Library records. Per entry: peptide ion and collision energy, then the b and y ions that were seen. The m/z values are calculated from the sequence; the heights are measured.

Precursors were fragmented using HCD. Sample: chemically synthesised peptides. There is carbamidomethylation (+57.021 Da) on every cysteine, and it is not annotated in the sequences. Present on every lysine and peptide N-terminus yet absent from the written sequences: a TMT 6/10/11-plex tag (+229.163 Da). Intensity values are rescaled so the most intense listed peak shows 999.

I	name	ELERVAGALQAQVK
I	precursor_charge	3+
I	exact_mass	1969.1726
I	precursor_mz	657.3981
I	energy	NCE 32
302.205; 23 y3++
359.213; 159 b1
376.276; 999 y1
379.224; 182 b4++
401.753; 23 y5++
428.758; 23 b5++
458.295; 23 y6++
464.277; 91 b6++
472.297; 68 b2
475.344; 681 y2
492.787; 45 b7++
528.306; 182 b8++
584.848; 318 b9++
601.339; 159 b3
603.403; 568 y3
648.877; 908 b10++
674.440; 818 y4
684.396; 500 b11++
748.425; 681 b12++
749.949; 136 y12++
757.441; 45 b4
797.959; 318 b13++
802.498; 318 y5
806.491; 227 y13++
915.582; 91 y6
927.546; 45 b6
984.568; 45 b7
1043.641; 68 y8
1055.605; 114 b8
1114.678; 45 y9
1168.689; 136 b9
1213.747; 68 y10
1296.747; 91 b10
1367.784; 68 b11
1495.843; 45 b12
//

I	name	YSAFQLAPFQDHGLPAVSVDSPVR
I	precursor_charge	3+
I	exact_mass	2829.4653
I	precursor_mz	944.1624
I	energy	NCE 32
175.119; 70 y1
371.240; 30 y3
393.234; 60 b1
458.272; 440 y4
480.266; 40 b2
551.303; 90 b3
573.299; 40 y5
667.365; 90 y13++
672.367; 20 y6
698.371; 110 b4
724.878; 20 y14++
759.400; 100 y7
788.908; 30 y15++
817.912; 160 b12++
826.430; 290 b5
846.423; 519 b13++
858.468; 50 y8
862.442; 20 y16++
902.965; 480 b14++
910.968; 320 y17++
929.505; 50 y9
939.514; 290 b6
946.487; 60 y18++
951.491; 20 b15++
987.010; 60 b16++
1003.029; 20 y19++
1010.551; 619 b7
1026.558; 999 y10
1036.544; 60 b17++
1080.060; 20 b18++
1107.604; 10 b8
1139.642; 110 y11
1187.107; 110 b20++
1196.663; 300 y12
1219.627; 30 y23++
1230.624; 10 b21++
1254.672; 50 b9
1328.684; 20 b23++
1333.722; 100 y13
1382.731; 40 b10
1448.749; 70 y14
1497.758; 100 b11
1576.808; 20 y15
1723.876; 10 y16
1820.929; 40 y17
//

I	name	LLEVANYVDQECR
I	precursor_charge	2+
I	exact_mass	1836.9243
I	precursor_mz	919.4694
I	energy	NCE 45
175.119; 410 y1
335.150; 529 y2
343.254; 949 b1
456.338; 470 b2
464.192; 60 y3
585.381; 999 b3
592.251; 579 y4
684.449; 400 b4
707.278; 70 y5
755.486; 280 b5
806.346; 40 y6
869.529; 310 b6
969.409; 40 y7
1032.593; 50 b7
1083.452; 20 y8
1131.661; 20 b8
1154.490; 60 y9
1253.558; 50 y10
1382.600; 20 y11
1495.685; 20 y12
//

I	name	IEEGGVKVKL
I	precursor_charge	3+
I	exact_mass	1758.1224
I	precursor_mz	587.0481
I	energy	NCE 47
132.102; 110 y1
343.254; 909 b1
472.297; 749 b2
489.360; 999 y2
522.881; 60 y5++
579.902; 240 y7++
586.358; 470 b7++
588.428; 539 y3
601.339; 470 b3
635.892; 100 b8++
644.424; 200 y8++
658.361; 250 b4
708.945; 220 y9++
715.382; 679 b5
814.451; 400 b6
945.686; 70 y4
1158.797; 50 y7
//

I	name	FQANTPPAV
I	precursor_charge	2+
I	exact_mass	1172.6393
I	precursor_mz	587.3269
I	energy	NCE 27
286.176; 130 y3
377.239; 20 b1
383.229; 999 y4
484.277; 50 y5
505.297; 30 b2
576.334; 50 b3
690.377; 200 b4
791.425; 889 b5
1056.568; 20 b8
//

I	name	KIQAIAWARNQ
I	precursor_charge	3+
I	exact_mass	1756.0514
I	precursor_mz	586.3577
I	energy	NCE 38
147.076; 150 y1
261.119; 120 y2
294.218; 480 b1++
350.760; 300 b2++
414.789; 979 b3++
417.220; 60 y3
450.308; 869 b4++
488.258; 170 y4
506.850; 639 b5++
542.368; 999 b6++
587.428; 130 b1
635.408; 210 b7++
670.926; 190 b8++
674.337; 190 y5
700.512; 20 b2
745.374; 380 y6
828.571; 40 b3
858.458; 150 y7
899.608; 40 b4
929.495; 180 y8
1012.692; 30 b5
1057.554; 130 y9
1083.729; 40 b6
1170.638; 90 y10
//

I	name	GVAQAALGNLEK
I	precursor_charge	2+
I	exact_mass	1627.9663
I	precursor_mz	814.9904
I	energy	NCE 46
287.192; 869 b1
376.276; 470 y1
386.260; 819 b2
457.297; 699 b3
487.298; 120 y7++
505.318; 160 y2
585.356; 999 b4
618.402; 100 y3
656.393; 609 b5
727.430; 410 b6
732.445; 50 y4
789.467; 120 y5
840.514; 90 b7
897.536; 60 b8
902.551; 50 y6
973.588; 20 y7
1011.578; 60 b9
1044.625; 10 y8
1124.662; 10 b10
//

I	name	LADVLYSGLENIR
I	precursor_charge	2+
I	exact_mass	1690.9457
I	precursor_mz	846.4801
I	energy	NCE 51
175.119; 330 y1
288.203; 60 y2
343.254; 240 b1
402.246; 80 y3
414.291; 140 b2
529.318; 999 b3
531.289; 20 y4
628.387; 350 b4
701.394; 20 y6
741.471; 180 b5
788.426; 20 y7
904.534; 30 b6
991.566; 10 b7
1048.588; 10 b8
1163.642; 20 y10
//

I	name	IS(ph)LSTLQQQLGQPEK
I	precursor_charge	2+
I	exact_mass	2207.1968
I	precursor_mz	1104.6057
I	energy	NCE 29
343.254; 180 b1
376.276; 320 y1
505.318; 20 y2
510.253; 60 b2
602.371; 999 y3
623.337; 50 b3
710.369; 20 b4
730.430; 70 y4
787.451; 260 y5
900.535; 130 y6
924.500; 10 b6
1028.594; 100 y7
1052.559; 50 b7
1156.652; 70 y8
1180.618; 30 b8
1284.711; 80 y9
1308.676; 30 b9
1397.795; 50 y10
1421.760; 40 b10
1478.782; 10 b11
1498.843; 40 y11
1585.875; 60 y12
1606.840; 70 b12
1698.959; 30 y13
//

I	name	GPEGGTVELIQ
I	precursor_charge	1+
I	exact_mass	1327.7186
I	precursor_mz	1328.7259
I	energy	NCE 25
287.192; 30 b1
513.287; 180 b3
570.308; 50 b4
627.330; 50 b5
728.378; 110 b6
827.446; 250 b7
956.489; 380 b8
1042.542; 90 y10
1069.573; 569 b9
1182.657; 999 b10
//

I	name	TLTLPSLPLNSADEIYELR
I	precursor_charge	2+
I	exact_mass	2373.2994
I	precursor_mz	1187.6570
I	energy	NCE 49
175.119; 340 y1
288.203; 290 y2
331.218; 999 b1
417.246; 30 y3
444.302; 679 b2
545.350; 559 b3
580.309; 40 y4
658.434; 180 b4
693.393; 60 y5
755.486; 20 b5
822.436; 120 y6
842.518; 70 b6
955.603; 20 b7
1095.532; 10 y9
1419.711; 10 y12
//

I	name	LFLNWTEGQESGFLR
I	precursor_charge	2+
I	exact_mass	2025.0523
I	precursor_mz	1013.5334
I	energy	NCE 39
175.119; 460 y1
288.203; 50 y2
343.254; 999 b1
435.271; 40 y3
490.323; 809 b2
492.293; 110 y4
579.325; 370 y5
603.407; 350 b3
708.367; 70 y6
717.450; 500 b4
836.426; 40 y7
893.448; 470 y8
903.529; 150 b5
1004.577; 110 b6
1022.490; 140 y9
1123.538; 220 y10
1133.619; 70 b7
1190.641; 60 b8
1309.617; 190 y11
1318.699; 40 b9
1423.660; 230 y12
1447.742; 20 b10
1536.744; 170 y13
1591.795; 20 b12
1683.812; 210 y14
1851.948; 60 b14
//